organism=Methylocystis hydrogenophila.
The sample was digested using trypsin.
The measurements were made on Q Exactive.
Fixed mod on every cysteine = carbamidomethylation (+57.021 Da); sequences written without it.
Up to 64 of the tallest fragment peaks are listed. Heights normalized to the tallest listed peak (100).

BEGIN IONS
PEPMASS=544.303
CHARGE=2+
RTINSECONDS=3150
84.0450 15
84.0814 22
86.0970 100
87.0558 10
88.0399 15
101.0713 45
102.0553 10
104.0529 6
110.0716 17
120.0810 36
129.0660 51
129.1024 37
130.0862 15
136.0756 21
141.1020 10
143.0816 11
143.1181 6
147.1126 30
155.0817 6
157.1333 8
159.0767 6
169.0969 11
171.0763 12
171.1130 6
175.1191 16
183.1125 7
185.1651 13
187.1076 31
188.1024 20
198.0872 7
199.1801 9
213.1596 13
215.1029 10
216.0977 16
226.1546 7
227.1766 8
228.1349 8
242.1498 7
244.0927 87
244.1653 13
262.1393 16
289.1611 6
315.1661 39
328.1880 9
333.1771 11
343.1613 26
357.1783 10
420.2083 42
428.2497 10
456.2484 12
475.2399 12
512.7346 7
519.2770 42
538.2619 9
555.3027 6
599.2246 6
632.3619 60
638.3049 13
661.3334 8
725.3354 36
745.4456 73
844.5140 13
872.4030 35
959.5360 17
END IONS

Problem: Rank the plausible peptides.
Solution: GADVLIVSADK - 99%

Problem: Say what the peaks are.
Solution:
ion	m/z
imm(L/I)	86.10
b3	244.09
y7	745.45
y6	632.36
b2	129.07
a2	101.07
y4	420.21
y5	519.28
y3-H2O	315.17
y1-H2O	129.10
internal VS	187.11
y1	147.11
b4	343.16
imm(K-NH3)	84.08
y9	959.54
a3	216.10
y2	262.14
y1-NH3	130.09
imm(D)	88.04
internal VL-CO	185.17
y8	844.51
internal VL	213.16
b5	456.25
internal VS-H2O	169.10
y3	333.18
a5	428.25
internal DV	215.10
internal LI-CO	199.18
internal DVL	328.19
internal LI	227.18
internal SA	159.08

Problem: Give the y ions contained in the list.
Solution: y1, y2, y3, y4, y5, y6, y7, y8 and y9.

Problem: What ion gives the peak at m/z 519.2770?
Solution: m/z 519.2770 corresponds to y5, i.e. the last 5 residues (VSADK), charge 1+.